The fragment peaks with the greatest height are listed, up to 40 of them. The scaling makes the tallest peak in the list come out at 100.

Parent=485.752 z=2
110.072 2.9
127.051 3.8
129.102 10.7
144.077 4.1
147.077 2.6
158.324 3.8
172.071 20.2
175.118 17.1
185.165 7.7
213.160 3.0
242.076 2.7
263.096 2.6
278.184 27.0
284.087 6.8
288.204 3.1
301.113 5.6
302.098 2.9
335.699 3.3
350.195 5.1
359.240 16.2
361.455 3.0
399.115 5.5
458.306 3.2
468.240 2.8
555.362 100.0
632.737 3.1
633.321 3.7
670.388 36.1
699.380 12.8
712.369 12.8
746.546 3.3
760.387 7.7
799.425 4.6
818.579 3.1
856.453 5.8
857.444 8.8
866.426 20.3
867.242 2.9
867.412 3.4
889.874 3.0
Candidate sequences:
* NGEDPVAIR, high, 99%
PTMs: none
Monoisotopic mass: 969.4880 Da
Share of listed intensity explained: 66%
Cleavages seen: 8 of 8
Protein match: Succinate dehydrogenase flavoprotein subunit (sdhA, P0AC43)
Organism: Escherichia coli
Measured neutral mass: 969.489 Da
Order taken from the database: none
Peak assignments:
110.072 2.9 unassigned
127.051 3.8 unassigned
129.102 10.7 unassigned
144.077 4.1 a2
147.077 2.6 unassigned
158.324 3.8 unassigned
172.071 20.2 b2
175.118 17.1 y1
185.165 7.7 unassigned
213.160 3.0 unassigned
242.076 2.7 unassigned
263.096 2.6 unassigned
278.184 27.0 y5(2+)
284.087 6.8 b3-NH3
288.204 3.1 y2
301.113 5.6 b3
302.098 2.9 int GED
335.699 3.3 y6(2+)
350.195 5.1 unassigned
359.240 16.2 y3
361.455 3.0 unassigned
399.115 5.5 b4-NH3
458.306 3.2 y4
468.240 2.8 unassigned
555.362 100.0 y5
632.737 3.1 unassigned
633.321 3.7 unassigned
670.388 36.1 y6
699.380 12.8 unassigned
712.369 12.8 unassigned
746.546 3.3 unassigned
760.387 7.7 unassigned
799.425 4.6 y7
818.579 3.1 unassigned
856.453 5.8 y8
857.444 8.8 unassigned
866.426 20.3 unassigned
867.242 2.9 unassigned
867.412 3.4 unassigned
889.874 3.0 unassigned

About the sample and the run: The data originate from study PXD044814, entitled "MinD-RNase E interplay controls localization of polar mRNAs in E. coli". The material is from Escherichia coli. The sample: strain: chi1488 (minicell-producing); material: minicells (cell poles); extract: anti-GFP pull-down of MS2-GFP-bound RNA, on-bead tryptic digest. Digestion was done with trypsin. The measurements were made on Q Exactive Plus. Fragments with a clear isotope pattern were recalculated as singly charged ions.